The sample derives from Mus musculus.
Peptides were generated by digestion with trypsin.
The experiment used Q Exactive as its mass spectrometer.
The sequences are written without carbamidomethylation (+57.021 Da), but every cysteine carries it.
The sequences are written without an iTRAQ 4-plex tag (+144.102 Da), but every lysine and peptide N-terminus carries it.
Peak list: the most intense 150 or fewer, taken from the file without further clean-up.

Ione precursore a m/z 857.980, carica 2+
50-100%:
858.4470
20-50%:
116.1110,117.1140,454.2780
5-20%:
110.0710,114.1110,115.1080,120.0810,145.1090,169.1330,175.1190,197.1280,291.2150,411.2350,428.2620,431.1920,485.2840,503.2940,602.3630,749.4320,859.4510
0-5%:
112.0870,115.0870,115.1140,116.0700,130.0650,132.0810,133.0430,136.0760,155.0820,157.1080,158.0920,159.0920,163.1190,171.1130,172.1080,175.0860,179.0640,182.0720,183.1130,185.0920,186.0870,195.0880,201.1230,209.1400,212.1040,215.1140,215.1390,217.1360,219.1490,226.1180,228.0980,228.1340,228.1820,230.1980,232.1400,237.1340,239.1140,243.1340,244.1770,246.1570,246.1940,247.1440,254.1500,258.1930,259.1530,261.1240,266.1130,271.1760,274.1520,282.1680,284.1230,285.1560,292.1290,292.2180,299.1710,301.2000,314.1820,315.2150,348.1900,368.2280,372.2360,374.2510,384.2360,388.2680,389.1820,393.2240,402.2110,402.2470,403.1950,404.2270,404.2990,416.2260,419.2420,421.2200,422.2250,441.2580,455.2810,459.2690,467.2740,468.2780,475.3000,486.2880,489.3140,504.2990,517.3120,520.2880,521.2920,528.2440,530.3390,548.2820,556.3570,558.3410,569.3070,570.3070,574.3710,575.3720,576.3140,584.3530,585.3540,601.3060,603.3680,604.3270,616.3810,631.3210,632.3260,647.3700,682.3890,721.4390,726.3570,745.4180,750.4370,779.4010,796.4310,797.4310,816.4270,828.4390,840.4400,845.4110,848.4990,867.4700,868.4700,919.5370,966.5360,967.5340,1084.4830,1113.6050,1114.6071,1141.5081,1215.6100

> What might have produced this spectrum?
1) LGSTVFVANLDYK - confident, 99%

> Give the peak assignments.
114.1110 [reporter], 115.1080 [reporter], 115.1140 [reporter], 116.1110 [reporter], 117.1140 [reporter], 120.0810 [immonium F], 136.0760 [immonium Y], 145.1090 [whole tag], 158.0920 [internal-AN-CO], 171.1130 [internal-VA], 183.1130 [internal-TV-H2O], 186.0870 [internal-AN], 201.1230 [internal-TV], 219.1490 [internal-VF-CO], 228.1340 [internal-NL], 230.1980 [a1], 247.1440 [internal-VF], 258.1930 [b1], 285.1560 [internal-VAN], 291.2150 [y1], 292.2180 [y1+i], 299.1710 [internal-ANL], 315.2150 [b2], 348.1900 [internal-TVF], 374.2510 [a3], 384.2360 [b3-H2O], 402.2470 [b3], 454.2780 [y2], 455.2810 [y2+i], 475.3000 [a4], 485.2840 [b4-H2O], 486.2880 [b4-H2O+i], 503.2940 [b4], 504.2990 [b4+i], 569.3070 [y3], 570.3070 [y3+i], 574.3710 [a5], 575.3720 [a5+i], 584.3530 [b5-H2O], 585.3540 [b5-H2O+i], 602.3630 [b5], 603.3680 [b5+i], 682.3890 [y4], 721.4390 [a6], 749.4320 [b6], 750.4370 [b6+i], 779.4010 [y5-NH3], 796.4310 [y5], 797.4310 [y5+i], 848.4990 [b7], 867.4700 [y6], 868.4700 [y6+i], 919.5370 [b8], 966.5360 [y7], 967.5340 [y7+i], 1113.6050 [y8], 1114.6071 [y8+i]

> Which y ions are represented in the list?
y1, y2, y3, y4, y5, y6, y7 and y8.

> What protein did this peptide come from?
Heterogeneous nuclear ribonucleoprotein M (Hnrnpm, Q9D0E1), residues 201 to 213.